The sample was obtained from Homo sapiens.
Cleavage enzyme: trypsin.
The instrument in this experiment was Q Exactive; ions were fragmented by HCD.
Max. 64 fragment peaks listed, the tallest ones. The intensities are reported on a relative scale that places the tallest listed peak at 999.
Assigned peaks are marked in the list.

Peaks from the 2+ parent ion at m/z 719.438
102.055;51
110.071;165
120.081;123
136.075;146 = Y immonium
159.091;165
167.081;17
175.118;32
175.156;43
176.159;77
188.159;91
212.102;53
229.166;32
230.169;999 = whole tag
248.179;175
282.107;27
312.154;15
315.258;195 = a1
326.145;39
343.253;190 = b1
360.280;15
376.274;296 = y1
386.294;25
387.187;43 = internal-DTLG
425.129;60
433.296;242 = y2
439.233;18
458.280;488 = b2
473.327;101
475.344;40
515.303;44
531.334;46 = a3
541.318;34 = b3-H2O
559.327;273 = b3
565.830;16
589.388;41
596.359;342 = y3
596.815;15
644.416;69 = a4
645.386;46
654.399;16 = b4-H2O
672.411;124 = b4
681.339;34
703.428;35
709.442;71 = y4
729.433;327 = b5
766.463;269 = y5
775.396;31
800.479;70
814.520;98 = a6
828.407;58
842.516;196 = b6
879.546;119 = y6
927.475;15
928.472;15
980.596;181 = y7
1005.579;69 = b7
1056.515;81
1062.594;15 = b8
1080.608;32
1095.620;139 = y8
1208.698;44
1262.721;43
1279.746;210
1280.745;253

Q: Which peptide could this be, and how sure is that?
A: (+229.16)-IDTLGIYGK(+229.16)
P(correct): 0.99

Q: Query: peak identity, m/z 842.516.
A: m/z 842.516 represents b6, namely the first 6 residues (IDTLGI), charge 1+.

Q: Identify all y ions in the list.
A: y1, y2, y3, y4, y5, y6, y7 and y8.